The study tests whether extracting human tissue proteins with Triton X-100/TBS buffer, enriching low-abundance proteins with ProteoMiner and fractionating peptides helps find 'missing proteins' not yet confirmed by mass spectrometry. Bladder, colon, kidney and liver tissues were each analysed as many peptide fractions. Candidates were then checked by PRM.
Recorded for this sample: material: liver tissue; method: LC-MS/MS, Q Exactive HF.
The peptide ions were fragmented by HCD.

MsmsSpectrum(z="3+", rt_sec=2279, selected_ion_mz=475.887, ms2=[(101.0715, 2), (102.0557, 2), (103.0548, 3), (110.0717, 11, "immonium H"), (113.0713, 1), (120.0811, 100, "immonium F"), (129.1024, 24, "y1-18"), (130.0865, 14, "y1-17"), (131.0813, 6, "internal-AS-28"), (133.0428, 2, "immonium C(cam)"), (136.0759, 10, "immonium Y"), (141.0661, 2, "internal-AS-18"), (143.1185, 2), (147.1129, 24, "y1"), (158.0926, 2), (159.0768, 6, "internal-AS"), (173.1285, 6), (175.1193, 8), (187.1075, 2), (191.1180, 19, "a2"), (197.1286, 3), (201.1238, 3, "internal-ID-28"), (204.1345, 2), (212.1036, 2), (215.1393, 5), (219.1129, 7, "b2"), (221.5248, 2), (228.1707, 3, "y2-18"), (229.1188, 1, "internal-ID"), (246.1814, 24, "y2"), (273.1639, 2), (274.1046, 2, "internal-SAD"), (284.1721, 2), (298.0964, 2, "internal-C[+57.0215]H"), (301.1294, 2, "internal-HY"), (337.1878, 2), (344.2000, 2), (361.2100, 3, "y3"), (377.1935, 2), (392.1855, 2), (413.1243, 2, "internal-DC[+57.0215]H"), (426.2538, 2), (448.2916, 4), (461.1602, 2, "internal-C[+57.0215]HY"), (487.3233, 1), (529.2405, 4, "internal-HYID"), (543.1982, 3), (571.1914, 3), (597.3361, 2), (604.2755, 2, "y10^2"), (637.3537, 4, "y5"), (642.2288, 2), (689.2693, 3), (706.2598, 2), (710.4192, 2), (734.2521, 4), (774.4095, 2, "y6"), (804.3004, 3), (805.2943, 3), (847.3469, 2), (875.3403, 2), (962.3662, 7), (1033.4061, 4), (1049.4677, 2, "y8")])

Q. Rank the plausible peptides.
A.
* FASADC[+57.0215]HYIDVK: 0.99

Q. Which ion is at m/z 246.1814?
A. Ion: y2. m/z: 246.1814. Corresponds to the last 2 residues (VK), charge 1+.

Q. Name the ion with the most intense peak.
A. The peak at m/z 120.0811 is assigned to immonium F, which represents the immonium ion of phenylalanine.